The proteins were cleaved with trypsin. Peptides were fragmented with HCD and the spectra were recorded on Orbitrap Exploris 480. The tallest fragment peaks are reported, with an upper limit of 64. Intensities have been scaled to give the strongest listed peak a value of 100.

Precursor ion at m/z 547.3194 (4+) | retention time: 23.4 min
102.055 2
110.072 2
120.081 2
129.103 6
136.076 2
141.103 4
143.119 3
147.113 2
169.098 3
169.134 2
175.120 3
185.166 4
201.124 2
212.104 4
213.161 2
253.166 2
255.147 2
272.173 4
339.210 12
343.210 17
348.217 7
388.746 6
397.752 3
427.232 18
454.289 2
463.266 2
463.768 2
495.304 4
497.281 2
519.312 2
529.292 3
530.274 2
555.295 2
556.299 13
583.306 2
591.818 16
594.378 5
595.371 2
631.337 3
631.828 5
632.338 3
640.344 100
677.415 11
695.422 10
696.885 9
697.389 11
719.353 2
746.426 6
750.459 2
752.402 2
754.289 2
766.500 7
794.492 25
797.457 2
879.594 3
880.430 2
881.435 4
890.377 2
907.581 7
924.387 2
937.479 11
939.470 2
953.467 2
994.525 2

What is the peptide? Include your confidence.
LRPQVTVLPAGETIRPDAPR
Probability correct: 99%

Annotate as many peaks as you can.
y1 +R (175.120), y2 +P (272.173), y3 +A (343.210), y5 +PD (555.295), y8(2+) +TIR (463.266), y10(2+) +GE (556.299), y11(2+) +A (591.818), y12(2+) +P (640.344), y12(3+) (427.232), y13(2+) +L (696.885), y14(2+) +V (746.426), b4 (495.304), b5 +V (594.378), b6 +T (695.422), b6(2+) (348.217), b7 +V (794.492), b7(2+) (397.752), b8 +L (907.581), b8(2+) (454.289), y2-NH3 (255.147), y11-NH3(2+) (583.306), y12-H2O(2+) (631.337), y12-NH3(2+) (631.828), b2-NH3 (253.166), b6-H2O (677.415), b6-H2O(2+) (339.210), b7-H2O(2+) (388.746), a7 (766.500), internal PA-CO (141.103), internal PA (169.098), internal VL-CO (185.166), internal VT (201.124), internal VL (213.161), immonium E (102.055), y8(2+) M+1 (463.768), y13(2+) M+1 (697.389)

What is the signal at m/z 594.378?
m/z 594.378 = b5; the first 5 residues (LRPQV), charge 1+.

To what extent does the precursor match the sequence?
Since the calculated m/z is 547.3156, the error works out to +7.0 ppm.